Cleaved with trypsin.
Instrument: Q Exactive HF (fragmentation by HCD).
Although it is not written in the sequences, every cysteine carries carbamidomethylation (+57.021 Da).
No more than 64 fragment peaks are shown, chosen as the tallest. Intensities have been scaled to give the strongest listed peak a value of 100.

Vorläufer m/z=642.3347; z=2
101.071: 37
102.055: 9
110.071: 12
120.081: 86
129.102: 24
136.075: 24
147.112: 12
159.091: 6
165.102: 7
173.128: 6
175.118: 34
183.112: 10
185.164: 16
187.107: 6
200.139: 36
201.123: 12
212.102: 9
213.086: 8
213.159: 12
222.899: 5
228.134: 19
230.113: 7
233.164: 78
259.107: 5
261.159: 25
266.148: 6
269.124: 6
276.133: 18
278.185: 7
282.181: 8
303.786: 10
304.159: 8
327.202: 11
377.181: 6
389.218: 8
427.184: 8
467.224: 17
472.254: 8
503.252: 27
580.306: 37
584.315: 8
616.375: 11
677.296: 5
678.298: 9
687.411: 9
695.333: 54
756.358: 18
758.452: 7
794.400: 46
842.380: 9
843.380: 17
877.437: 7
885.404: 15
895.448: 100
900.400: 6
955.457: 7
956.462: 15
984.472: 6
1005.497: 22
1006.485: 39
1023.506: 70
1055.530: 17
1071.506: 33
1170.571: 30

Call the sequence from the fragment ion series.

The 2+ precursor at m/z 642.3347 corresponds to a neutral mass of 1282.655 Da.

y ladder, starting at 19.018 for water plus a proton, read from the C-terminus:
y1 175.118: +156.100 = R
y2 304.159: +129.041 = E
y3 467.224: +163.065 = Y
y4 580.306: +113.082 = L/I
y5 695.333: +115.027 = D
y6 794.400: +99.067 = V
y7 895.448: +101.048 = T
y8 1023.506: +128.058 = Q
y9 1170.571: +147.065 = F
What is left from the last y ion to MH+: 113.09 = L/I

b ions: N-terminus first, starting mass one proton (1.007):
b2 261.159: +260.152 = a gap (could be F + L/I, in either order)
b3 389.218: +128.059 = Q

So the match is IFQTVDLYER, and its mass works out to 1282.656 Da. Caveat: nothing in these steps tells L from I.

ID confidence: confident, 99%
What each peak is: y1 175.118; y2 304.159; y3 467.224; y4 580.306; y5 695.333; y6 794.400; y7 895.448; y8 1023.506; y9 1170.571; b2 261.159; b3 389.218; y7-H2O 877.437; y8-H2O 1005.497; y8-NH3 1006.485; y8-H2O^2 503.252; b4-H2O 472.254; a2 233.164; internal TV-CO 173.128; internal TV-H2O 183.112; internal TV 201.123; internal QT-H2O 212.102; internal QT 230.113; internal FQ 276.133; internal FQT 377.181; imm Q 101.071; imm E 102.055; imm F 120.081; imm Y 136.075